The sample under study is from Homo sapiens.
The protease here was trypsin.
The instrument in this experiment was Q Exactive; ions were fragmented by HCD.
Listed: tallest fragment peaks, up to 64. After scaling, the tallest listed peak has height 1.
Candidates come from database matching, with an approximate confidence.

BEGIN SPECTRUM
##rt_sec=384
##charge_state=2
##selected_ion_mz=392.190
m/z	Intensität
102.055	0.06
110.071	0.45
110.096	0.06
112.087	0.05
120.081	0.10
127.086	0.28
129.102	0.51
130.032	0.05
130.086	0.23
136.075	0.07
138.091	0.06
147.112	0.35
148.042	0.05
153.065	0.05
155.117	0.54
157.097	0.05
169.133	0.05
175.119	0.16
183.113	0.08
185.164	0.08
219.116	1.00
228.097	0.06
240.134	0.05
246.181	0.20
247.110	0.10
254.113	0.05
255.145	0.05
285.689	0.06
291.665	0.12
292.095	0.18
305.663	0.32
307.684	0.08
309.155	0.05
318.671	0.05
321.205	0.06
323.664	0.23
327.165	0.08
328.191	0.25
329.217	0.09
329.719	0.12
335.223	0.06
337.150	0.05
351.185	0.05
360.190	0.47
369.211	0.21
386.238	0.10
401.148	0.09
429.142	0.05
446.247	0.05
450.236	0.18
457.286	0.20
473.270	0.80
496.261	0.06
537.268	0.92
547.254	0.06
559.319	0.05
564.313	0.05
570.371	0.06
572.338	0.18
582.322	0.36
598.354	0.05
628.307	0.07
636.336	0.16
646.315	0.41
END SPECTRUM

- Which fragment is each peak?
  129.102 (y1-H2O) | 130.086 (y1-NH3) | 147.112 (y1) | 183.113 (b2-CH4SO) | 219.116 (a2) | 246.181 (y2) | 247.110 (b2) | 292.095 (internal SGM[Oxidation]) | 318.671 (y6^2) | 327.165 (b4-CH4SO) | 329.217 (y3-CH4SO) | 360.190 (precursor-CH4SO^2) | 386.238 (y4-CH4SO) | 450.236 (y4) | 473.270 (y5-CH4SO) | 537.268 (y5) | 572.338 (y6-CH4SO) | 636.336 (y6)

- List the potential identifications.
  M[Oxidation]VSGM[Oxidation]VK
P(correct): 99%
Competing matches: none close

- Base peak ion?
  m/z 219.116 is labelled a2, which refers to the first 2 residues (MV), charge 1+, minus CO.

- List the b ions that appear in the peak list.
  b2.